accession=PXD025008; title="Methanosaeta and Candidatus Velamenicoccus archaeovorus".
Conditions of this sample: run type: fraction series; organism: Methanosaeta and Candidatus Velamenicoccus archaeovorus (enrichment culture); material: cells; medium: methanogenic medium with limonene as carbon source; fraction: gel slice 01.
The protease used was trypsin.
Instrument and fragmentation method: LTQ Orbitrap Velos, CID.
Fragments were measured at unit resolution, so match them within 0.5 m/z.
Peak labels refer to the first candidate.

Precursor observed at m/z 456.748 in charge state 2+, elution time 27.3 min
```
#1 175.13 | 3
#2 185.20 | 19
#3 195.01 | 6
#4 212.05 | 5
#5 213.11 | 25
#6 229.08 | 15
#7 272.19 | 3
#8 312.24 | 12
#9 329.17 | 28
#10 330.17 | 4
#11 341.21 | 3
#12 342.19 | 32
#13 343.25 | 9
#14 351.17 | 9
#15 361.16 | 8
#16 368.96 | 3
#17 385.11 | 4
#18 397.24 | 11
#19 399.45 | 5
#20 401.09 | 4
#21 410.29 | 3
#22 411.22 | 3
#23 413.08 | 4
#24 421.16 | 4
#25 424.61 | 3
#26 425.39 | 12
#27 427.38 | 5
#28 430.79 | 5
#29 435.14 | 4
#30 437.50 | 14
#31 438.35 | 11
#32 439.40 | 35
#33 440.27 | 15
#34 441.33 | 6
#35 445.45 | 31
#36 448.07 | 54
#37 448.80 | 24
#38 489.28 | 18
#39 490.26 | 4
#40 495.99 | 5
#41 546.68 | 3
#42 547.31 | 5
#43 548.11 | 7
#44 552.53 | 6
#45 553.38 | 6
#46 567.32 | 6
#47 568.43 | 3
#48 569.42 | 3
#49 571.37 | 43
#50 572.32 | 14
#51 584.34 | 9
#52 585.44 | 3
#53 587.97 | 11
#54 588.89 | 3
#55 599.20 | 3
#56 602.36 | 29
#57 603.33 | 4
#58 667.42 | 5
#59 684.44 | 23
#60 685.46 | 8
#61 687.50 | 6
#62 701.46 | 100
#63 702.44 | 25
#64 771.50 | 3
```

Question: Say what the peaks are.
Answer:
ion	m/z
y_1	175.13
y_2	272.19
y_3	329.17
y_5	571.37
y_6	684.44
b_2	229.08
b_3	342.19
b_5	584.34
y_3-NH3	312.24
y_5-H2O	553.38
y_6-NH3	667.42
b_2-NH3	212.05
b_5-NH3	567.32
precursor-H2O²⁺	448.07
b_5-NH3 isotope	568.43
y_5 isotope	572.32
b_5 isotope	585.44
y_6 isotope	685.46

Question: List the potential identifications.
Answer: NNLLEGPR
Conf.: 99%

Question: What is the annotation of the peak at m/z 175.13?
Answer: m/z 175.13 is labelled y_1, which refers to the last residue (R), charge 1+.